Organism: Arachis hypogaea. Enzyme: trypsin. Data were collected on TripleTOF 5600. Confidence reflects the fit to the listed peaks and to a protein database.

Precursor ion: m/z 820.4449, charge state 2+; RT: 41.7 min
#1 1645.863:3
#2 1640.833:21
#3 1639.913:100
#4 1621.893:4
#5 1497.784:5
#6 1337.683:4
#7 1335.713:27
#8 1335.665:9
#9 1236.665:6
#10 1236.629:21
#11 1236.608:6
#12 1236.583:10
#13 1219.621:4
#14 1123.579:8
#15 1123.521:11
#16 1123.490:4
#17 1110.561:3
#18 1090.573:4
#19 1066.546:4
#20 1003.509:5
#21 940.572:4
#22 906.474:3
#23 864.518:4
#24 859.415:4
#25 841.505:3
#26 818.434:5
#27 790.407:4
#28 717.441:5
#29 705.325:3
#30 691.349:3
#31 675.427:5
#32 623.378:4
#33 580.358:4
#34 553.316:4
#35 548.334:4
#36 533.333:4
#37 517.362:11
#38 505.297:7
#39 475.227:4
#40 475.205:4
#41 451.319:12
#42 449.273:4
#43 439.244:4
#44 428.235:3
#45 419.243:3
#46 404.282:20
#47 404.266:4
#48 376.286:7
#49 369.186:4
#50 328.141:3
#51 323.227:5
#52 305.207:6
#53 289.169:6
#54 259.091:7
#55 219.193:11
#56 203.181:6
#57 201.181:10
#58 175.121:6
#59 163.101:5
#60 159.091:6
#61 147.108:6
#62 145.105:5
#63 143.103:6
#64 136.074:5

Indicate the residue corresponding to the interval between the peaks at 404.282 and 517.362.
A residue mass of 113.084, that of leucine or isoleucine (L/I), matches the observed gap of 113.080.

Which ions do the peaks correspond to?
175.12 is y1; 475.23 is y5; 705.33 is y7; 1123.52 is y11; 1236.63 is y12; 404.28 is b1; 517.36 is b2; 675.43 is b4; 376.29 is a1

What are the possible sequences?
* [iTRAQ8plex]-VLGTFLTEGEGGR (prob. 0.99)